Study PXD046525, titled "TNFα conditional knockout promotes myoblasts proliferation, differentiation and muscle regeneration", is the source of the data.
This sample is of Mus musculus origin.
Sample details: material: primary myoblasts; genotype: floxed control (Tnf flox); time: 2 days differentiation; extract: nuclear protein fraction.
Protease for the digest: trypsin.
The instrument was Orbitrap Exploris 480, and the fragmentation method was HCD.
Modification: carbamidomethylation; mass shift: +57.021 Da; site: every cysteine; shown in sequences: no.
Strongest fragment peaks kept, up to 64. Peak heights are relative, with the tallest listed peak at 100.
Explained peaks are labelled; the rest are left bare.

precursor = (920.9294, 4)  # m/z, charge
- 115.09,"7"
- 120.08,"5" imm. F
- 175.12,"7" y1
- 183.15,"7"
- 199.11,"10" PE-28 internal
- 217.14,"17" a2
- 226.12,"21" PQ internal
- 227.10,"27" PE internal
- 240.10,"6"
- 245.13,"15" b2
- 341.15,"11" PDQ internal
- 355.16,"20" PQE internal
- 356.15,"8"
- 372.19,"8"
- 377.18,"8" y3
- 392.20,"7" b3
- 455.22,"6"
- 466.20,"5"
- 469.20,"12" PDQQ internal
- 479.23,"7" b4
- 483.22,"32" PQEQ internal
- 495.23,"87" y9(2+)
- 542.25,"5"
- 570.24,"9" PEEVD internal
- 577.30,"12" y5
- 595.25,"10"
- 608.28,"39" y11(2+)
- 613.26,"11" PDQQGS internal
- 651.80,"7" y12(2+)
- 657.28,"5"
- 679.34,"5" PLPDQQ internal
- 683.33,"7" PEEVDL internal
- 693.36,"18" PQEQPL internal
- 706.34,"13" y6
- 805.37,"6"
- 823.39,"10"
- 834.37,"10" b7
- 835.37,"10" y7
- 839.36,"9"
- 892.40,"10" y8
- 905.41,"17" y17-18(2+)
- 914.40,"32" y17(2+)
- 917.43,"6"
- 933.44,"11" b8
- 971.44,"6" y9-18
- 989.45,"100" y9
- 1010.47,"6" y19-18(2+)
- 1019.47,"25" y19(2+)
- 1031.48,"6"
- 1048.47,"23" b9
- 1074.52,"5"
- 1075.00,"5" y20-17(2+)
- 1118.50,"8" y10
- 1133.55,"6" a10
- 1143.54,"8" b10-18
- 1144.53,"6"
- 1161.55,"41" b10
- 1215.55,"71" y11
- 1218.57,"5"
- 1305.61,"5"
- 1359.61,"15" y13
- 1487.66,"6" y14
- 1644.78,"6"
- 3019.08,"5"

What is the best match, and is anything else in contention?
1. MLFSPEEVDLPQEQPLPDQQGSPEPGEESLSDR | 99%

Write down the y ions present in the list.
y1, y3, y5, y6, y7, y8, y9, y10, y11, y12, y13, y14, y17 and y19.